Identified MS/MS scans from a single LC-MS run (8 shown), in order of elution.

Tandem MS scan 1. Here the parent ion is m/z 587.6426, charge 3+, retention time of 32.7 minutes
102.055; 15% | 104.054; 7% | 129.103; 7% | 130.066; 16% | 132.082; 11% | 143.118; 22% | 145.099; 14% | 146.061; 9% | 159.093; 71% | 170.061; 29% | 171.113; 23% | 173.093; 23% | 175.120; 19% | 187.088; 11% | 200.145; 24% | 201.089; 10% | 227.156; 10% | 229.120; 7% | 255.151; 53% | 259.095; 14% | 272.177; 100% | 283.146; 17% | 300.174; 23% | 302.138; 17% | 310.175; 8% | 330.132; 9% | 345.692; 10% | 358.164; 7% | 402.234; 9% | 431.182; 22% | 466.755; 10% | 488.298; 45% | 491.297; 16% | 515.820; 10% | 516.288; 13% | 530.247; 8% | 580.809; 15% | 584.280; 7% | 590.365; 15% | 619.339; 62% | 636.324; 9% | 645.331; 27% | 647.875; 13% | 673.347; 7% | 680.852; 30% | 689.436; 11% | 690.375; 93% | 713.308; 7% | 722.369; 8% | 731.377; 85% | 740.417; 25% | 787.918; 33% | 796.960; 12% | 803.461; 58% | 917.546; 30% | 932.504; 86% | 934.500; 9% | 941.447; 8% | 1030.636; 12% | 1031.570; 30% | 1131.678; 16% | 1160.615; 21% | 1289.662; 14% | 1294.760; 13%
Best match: WLTAEEVELAMGQKR
Estimated confidence: 99%
Lower-ranked matches: nothing close
Modified residues: none; Share of listed intensity explained: 70%; Bonds covered: 12 of 14; Observed mass: 1759.906 Da; Residues the ladder does not order: G12-K14
Ions assigned: 102.055 is imm(E) | 104.054 is imm(M) | 145.099 is internal TA-CO | 159.093 is imm(W) | 173.093 is internal TA | 175.120 is y1 | 201.089 is internal AE | 229.120 is internal EV | 259.095 is internal EE | 272.177 is a2 | 300.174 is b2 | 302.138 is internal TAE | 310.175 is y5^2 | 330.132 is internal AEE | 345.692 is y6^2 | 358.164 is internal EEV | 402.234 is y7^2 | 431.182 is internal TAEE | 466.755 is y8^2 | 488.298 is y4 | 516.288 is y9^2 | 580.809 is y10^2 | 619.339 is y5 | 636.324 is y11-H2O^2 | 645.331 is y11^2 | 673.347 is y6-NH3 | 680.852 is y12^2 | 690.375 is y6 | 722.369 is y13-H2O^2 | 731.377 is y13^2 | 787.918 is y14^2 | 803.461 is y7 | 932.504 is y8 | 1031.570 is y9 | 1160.615 is y10 | 1289.662 is y11
Looks chimeric with: VALGQYTLLDVVSTKR, charge 3, m/z 588.35; its peaks: 171.113 is b2 | 491.297 is y4 | 590.365 is y5 | 689.436 is y6 | 917.546 is y8 | 1030.636 is y9 | 1131.678 is y10

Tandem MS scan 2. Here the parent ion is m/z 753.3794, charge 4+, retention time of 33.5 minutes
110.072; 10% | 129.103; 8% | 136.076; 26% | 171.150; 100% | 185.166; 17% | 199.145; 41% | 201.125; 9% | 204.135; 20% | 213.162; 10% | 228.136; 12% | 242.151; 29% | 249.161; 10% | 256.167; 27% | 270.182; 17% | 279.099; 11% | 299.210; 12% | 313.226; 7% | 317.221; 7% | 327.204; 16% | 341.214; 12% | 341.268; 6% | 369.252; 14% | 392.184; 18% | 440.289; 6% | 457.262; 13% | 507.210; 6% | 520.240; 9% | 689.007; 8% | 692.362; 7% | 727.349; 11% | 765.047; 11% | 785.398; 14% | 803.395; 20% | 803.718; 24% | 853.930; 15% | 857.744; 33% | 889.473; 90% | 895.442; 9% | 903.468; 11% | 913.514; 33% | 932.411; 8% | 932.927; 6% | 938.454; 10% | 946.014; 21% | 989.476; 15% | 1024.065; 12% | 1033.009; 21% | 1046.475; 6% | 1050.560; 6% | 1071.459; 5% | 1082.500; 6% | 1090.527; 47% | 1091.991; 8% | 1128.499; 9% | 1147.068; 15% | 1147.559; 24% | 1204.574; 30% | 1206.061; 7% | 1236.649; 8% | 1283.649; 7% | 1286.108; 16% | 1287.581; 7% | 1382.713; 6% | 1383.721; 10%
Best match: VVGALYDIDSGDVHWFGEHPSNANLIGK
Estimated confidence: 99%
Lower-ranked matches: nothing close
Modified residues: none; Share of listed intensity explained: 68%; Bonds covered: 18 of 27; Observed mass: 3009.488 Da; Residues the ladder does not order: G11-D12, G17-E18, P20-L25, G27-K28
Ions assigned: 110.072 is imm(H) | 129.103 is y1-H2O | 136.076 is imm(Y) | 171.150 is a2 | 199.145 is b2 | 204.135 is y2 | 228.136 is internal NL | 242.151 is internal GAL | 256.167 is b3 | 279.099 is internal YD | 299.210 is y3-H2O | 317.221 is y3 | 327.204 is b4 | 392.184 is internal LYD | 440.289 is b5 | 457.262 is y9^2 | 507.210 is internal YDID | 689.007 is y19^3 | 692.362 is y13^2 | 727.349 is y20^3 | 765.047 is y21^3 | 785.398 is y14^2 | 803.395 is y22^3 | 853.930 is y15^2 | 857.744 is y23^3 | 895.442 is y24^3 | 903.468 is y16^2 | 913.514 is y9 | 989.476 is y18^2 | 1033.009 is y19^2 | 1050.560 is y10 | 1090.527 is y20^2 | 1147.068 is y21^2 | 1147.559 is y21^2 13C | 1204.574 is y22^2 | 1236.649 is y12 | 1286.108 is y23^2 | 1383.721 is y13
Looks chimeric with: VIGVIPGQIVTEHLEMAPTVR, charge 3, m/z 753.76; its peaks: 213.162 is b2 | 270.182 is b3 | 369.252 is b4 | 1283.649 is y11 | 1382.713 is y12

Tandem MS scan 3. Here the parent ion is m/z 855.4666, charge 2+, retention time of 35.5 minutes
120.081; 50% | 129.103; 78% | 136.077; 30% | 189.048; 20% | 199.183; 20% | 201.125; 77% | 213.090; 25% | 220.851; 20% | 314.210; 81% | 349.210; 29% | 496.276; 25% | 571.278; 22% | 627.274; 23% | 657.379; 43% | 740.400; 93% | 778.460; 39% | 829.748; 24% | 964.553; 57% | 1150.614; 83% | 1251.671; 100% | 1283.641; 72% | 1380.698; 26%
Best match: TVIIPDGEIDPAVWGK
Estimated confidence: 90%
Lower-ranked matches: nothing close
Modified residues: none; Share of listed intensity explained: 42%; Bonds covered: 5 of 15; Observed mass: 1708.919 Da; Residues the ladder does not order: T1-V2, P5-D10, A12-K16
Ions assigned: 129.103 is y1-H2O | 201.125 is b2 | 314.210 is b3 | 657.379 is y6 | 1150.614 is b11 | 1283.641 is y12

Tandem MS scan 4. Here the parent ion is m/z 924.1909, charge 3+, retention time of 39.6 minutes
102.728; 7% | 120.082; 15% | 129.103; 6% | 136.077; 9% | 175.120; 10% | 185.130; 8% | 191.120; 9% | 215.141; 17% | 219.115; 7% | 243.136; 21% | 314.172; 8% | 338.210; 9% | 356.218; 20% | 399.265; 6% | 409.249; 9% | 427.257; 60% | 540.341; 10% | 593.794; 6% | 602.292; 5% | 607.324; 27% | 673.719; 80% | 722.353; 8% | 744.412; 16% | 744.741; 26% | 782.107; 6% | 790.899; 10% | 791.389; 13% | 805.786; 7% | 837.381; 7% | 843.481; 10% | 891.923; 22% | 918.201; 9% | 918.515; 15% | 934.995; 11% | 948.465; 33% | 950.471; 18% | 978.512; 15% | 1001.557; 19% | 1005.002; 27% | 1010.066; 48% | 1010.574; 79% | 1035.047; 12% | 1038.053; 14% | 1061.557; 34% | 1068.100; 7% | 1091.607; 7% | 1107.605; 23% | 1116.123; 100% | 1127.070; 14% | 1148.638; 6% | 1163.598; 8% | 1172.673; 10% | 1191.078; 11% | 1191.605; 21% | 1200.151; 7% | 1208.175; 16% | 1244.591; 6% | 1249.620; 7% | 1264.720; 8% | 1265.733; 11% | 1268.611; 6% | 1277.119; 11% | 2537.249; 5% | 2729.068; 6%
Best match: EIIALPDPVGAIESMRPRPNGLLVGR
Estimated confidence: 90%
Lower-ranked matches: nothing close
Modified residues: none; Share of listed intensity explained: 47%; Bonds covered: 7 of 25; Observed mass: 2769.551 Da; Residues the ladder does not order: E1-I2, P6-D7, P8-G21, L22-G25
Ions assigned: 175.120 is y1 | 215.141 is a2 | 243.136 is b2 | 314.172 is internal AIE | 338.210 is b3-H2O | 356.218 is b3 | 399.265 is a4 | 409.249 is b4-H2O | 427.257 is b4 | 540.341 is b5 | 805.786 is y23^3 | 843.481 is y24^3 | 918.201 is prec-H2O^3 | 918.515 is prec-NH3^3 | 1001.557 is y19-NH3^2 | 1010.066 is y19^2 | 1010.574 is y19^2 13C | 1107.605 is b21^2 | 1116.123 is y21^2 | 1172.673 is y22^2 | 1208.175 is y23^2 | 1264.720 is y24^2
Looks chimeric with: MPIKSVDEMTAYAAAQIIDDPAYTR, charge 3, m/z 924.13; its peaks: 607.324 is y5 | 722.353 is y6 | 837.381 is y7 | 1191.605 is y10

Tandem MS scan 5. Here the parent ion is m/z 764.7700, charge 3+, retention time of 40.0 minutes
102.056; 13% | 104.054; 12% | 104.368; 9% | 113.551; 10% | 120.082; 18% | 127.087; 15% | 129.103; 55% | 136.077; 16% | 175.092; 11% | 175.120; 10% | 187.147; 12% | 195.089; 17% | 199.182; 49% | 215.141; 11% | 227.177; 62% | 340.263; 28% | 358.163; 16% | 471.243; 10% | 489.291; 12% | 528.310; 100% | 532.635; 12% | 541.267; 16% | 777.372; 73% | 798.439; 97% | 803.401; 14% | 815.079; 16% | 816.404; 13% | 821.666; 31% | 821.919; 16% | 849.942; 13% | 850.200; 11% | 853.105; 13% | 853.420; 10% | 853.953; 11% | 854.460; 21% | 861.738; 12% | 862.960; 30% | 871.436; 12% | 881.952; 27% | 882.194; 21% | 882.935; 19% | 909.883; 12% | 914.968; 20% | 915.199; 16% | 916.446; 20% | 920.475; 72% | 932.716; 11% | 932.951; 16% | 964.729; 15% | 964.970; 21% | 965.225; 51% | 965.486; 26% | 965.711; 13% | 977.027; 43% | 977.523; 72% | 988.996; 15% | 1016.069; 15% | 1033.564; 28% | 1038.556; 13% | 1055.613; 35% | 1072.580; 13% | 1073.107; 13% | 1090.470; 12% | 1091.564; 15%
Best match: LLLLDEPASGLDPASAVWLRR
Estimated confidence: 90%
Lower-ranked matches: nothing close
Modified residues: none; Share of listed intensity explained: 46%; Bonds covered: 7 of 20; Observed mass: 2291.288 Da; Residues the ladder does not order: P7-D12, P13-R20
Ions assigned: 102.056 is imm(E) | 175.120 is y1 | 199.182 is a2 | 227.177 is b2 | 340.263 is b3 | 358.163 is internal LDE | 528.310 is y9^2 | 541.267 is internal PASGLD | 798.439 is y15^2 | 853.953 is y16-H2O^2 | 854.460 is y16-NH3^2 | 862.960 is y16^2 | 920.475 is y17^2 | 977.027 is y18^2 | 977.523 is y18^2 13C | 1033.564 is y19^2 | 1055.613 is y9

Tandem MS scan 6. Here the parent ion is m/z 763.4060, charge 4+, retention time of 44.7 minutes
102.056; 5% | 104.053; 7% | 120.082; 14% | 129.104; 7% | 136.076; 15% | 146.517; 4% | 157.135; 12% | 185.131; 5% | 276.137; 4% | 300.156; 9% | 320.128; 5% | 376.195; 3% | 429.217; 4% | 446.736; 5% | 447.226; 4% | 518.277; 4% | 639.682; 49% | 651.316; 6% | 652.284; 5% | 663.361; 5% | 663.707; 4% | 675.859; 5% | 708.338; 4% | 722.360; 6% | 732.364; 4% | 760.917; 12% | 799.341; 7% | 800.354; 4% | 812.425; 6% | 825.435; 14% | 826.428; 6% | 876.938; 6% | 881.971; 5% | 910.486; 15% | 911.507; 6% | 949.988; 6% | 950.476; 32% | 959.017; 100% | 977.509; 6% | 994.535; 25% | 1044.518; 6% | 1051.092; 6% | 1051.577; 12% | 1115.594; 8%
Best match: LADFGAFVEIAPGIEGLIHVSEMSHVRR
Estimated confidence: 90%
Lower-ranked matches: nothing close
Modified residues: none; Share of listed intensity explained: 73%; Bonds covered: 13 of 27; Observed mass: 3049.595 Da; Residues the ladder does not order: L1-A2, G5-F7, G16-L17, I18-R28
Ions assigned: 102.056 is imm(E) | 104.053 is imm(M) | 120.082 is imm(F) | 157.135 is a2 | 185.131 is b2 | 276.137 is internal FGA | 300.156 is b3 | 320.128 is internal DFG | 429.217 is b4-H2O | 447.226 is b4 | 639.682 is y17^3 | 663.361 is y18^3 | 675.859 is y11^2 | 722.360 is b7 | 760.917 is y13^2 | 825.435 is y14^2 | 881.971 is y15^2 | 910.486 is y16^2 | 950.476 is b9 | 959.017 is y17^2 | 994.535 is y18^2 | 1051.092 is y19^2 | 1115.594 is y20^2

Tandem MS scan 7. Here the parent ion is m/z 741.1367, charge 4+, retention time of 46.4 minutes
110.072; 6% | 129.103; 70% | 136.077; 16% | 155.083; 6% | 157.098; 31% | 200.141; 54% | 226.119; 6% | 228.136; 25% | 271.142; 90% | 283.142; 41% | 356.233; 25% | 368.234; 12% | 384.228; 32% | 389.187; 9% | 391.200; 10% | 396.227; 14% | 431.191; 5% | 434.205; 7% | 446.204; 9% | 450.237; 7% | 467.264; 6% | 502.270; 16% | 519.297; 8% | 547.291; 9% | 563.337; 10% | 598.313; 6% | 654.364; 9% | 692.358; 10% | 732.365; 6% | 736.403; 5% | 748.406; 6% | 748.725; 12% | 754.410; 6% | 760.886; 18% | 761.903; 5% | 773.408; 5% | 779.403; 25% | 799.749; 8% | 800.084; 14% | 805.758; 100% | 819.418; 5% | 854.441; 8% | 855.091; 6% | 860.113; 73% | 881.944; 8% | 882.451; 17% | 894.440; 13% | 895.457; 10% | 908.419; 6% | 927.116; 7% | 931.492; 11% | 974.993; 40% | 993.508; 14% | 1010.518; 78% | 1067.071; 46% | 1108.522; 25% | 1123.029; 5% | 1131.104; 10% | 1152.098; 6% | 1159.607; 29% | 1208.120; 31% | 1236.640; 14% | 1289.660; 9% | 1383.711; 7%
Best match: GVNIYPGQIASVLEHFKDVDSEFQIR
Estimated confidence: 99%
Lower-ranked matches: nothing close
Modified residues: none; Share of listed intensity explained: 84%; Bonds covered: 19 of 25; Observed mass: 2960.518 Da; Residues the ladder does not order: G1-V2, L13-E14, S21-E22, F23-R26
Ions assigned: 110.072 is imm(H) | 129.103 is a2 | 136.077 is imm(Y) | 155.083 is internal PG | 157.098 is b2 | 200.141 is internal NI-CO | 228.136 is internal NI | 271.142 is b3 | 283.142 is internal PGQ | 356.233 is a4 | 384.228 is b4 | 391.200 is internal NIY | 396.227 is internal PGQI | 446.204 is internal YPGQ | 467.264 is internal PGQIA | 519.297 is a5 | 547.291 is b5 | 563.337 is y4 | 692.358 is y11^2 | 754.410 is y19^3 | 760.886 is y12^2 | 773.408 is y20^3 | 779.403 is y6 | 805.758 is y21^3 | 854.441 is b16-H2O^2 | 860.113 is y22^3 | 881.944 is y14^2 | 894.440 is y7 | 931.492 is y15^2 | 974.993 is y16^2 | 993.508 is y8 | 1010.518 is y17^2 | 1067.071 is y18^2 | 1108.522 is y9 | 1131.104 is y19^2 | 1159.607 is y20^2 | 1208.120 is y21^2 | 1236.640 is y10 | 1289.660 is y22^2 | 1383.711 is y11

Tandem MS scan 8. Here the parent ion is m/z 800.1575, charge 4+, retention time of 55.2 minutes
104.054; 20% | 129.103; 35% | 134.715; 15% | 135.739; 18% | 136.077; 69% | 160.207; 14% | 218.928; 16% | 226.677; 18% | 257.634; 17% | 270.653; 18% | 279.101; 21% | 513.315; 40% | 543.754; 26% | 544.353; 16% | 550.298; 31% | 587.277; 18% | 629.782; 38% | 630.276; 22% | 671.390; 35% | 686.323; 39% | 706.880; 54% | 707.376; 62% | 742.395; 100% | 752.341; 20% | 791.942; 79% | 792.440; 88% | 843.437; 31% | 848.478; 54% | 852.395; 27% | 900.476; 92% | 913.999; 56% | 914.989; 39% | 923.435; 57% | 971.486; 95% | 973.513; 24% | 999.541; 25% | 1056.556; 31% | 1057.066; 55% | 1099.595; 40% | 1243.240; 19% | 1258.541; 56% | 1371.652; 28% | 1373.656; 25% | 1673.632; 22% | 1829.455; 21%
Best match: TPASAFGGYAYDGLMLVAEAIKAGGDASPAGIR
Estimated confidence: 90%
Lower-ranked matches: nothing close
Modified residues: none; Share of listed intensity explained: 71%; Bonds covered: 15 of 32; Observed mass: 3196.601 Da; Residues the ladder does not order: T1-Y9, D12-G13, E19-I21, G25-D26, A27-S28, P29-R33
Ions assigned: 104.054 is imm(M) | 136.077 is imm(Y) | 279.101 is internal YD | 513.315 is y5 | 550.298 is y12^2 | 671.390 is y7 | 706.880 is y15^2 | 707.376 is y15^2 13C | 742.395 is y16^2 | 791.942 is y17^2 | 792.440 is y17^2 13C | 843.437 is y9 | 848.478 is y18^2 | 852.395 is b9 | 900.476 is y10 | 913.999 is y19^2 | 923.435 is b10 | 971.486 is y11 | 1056.556 is y22^2 | 1057.066 is y22^2 13C | 1099.595 is y12 | 1258.541 is b13 | 1371.652 is b14

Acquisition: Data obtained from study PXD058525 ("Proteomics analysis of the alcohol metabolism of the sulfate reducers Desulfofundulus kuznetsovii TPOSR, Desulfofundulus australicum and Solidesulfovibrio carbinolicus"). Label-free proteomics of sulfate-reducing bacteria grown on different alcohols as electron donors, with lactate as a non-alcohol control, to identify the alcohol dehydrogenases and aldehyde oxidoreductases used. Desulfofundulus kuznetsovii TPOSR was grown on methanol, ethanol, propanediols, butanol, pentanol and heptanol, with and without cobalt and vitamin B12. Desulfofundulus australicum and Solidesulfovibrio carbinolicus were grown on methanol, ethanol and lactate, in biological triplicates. For digestion, trypsin was used. Recorded with HCD fragmentation (instrument: Orbitrap Exploris 480).